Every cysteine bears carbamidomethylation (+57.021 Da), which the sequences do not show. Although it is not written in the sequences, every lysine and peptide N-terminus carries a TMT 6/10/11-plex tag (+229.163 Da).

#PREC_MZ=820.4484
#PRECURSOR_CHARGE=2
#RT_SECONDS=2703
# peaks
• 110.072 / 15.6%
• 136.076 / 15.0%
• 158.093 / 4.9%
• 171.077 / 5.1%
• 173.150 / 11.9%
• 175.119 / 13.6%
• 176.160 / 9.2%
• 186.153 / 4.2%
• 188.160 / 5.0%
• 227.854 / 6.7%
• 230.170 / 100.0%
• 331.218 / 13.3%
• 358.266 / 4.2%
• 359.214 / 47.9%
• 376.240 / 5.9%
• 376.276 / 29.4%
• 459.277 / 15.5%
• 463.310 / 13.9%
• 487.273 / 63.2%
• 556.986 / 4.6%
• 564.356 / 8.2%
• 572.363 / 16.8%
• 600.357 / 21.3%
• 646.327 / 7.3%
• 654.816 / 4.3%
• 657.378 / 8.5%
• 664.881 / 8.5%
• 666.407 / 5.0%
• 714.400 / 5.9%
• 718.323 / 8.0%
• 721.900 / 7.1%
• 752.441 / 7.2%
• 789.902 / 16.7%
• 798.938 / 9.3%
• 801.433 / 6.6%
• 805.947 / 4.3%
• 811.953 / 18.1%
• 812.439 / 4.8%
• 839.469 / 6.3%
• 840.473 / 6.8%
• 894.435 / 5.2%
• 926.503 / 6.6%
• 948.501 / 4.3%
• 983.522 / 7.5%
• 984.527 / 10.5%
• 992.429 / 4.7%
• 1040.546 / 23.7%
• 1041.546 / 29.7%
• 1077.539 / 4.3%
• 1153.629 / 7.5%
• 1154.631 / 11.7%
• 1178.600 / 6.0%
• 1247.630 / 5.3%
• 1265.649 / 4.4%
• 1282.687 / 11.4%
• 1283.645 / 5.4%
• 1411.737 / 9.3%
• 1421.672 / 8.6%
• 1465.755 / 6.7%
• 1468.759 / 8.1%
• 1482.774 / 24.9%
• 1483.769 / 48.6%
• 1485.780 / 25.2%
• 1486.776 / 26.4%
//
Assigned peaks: 376.28 y1 +K | 463.31 y2 +S | 564.36 y3 +T | 752.44 y5 +ST | 839.47 y6 +S | 926.50 y7 +S | 983.52 y8 +G | 1040.55 y9 +G | 1153.63 y10 +I | 359.21 b1 +E | 487.27 b2 +Q | 600.36 b3 +I | 657.38 b4 +G | 714.40 b5 +G | 801.43 b6 +S | 358.27 y1-18 | 331.22 a1 | 459.28 a2 | 572.36 a3 | 230.17 intact tag | 840.47 y6 M+1 | 1041.55 y9 M+1
Proposed peptides:
  EQIGGSSSTTSK - almost certain
Mods: only the fixed ones | Calculated monoisotopic mass: 1638.8830 Da | Share of listed intensity explained: 51% | Bonds covered: 10 of 11 | Source protein: CIN85 and CD2AP related, isoform J (cindr, A0A0B4KI34) | Residues: 425-436 | Protein's organism: Drosophila melanogaster | Precursor neutral mass: 1638.882 Da | Order not shown by the fragments: S8-T9

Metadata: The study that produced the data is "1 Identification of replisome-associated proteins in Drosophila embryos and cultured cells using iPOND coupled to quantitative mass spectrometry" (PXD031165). The sample was sourced from Drosophila melanogaster. Experimental condition: extract: iPOND streptavidin pull-down of EdU-labelled nascent chromatin; multiplexed conditions: EdU pulse and thymidine chase replicates. Digestion of the proteins employed trypsin. Ions fragmented via HCD.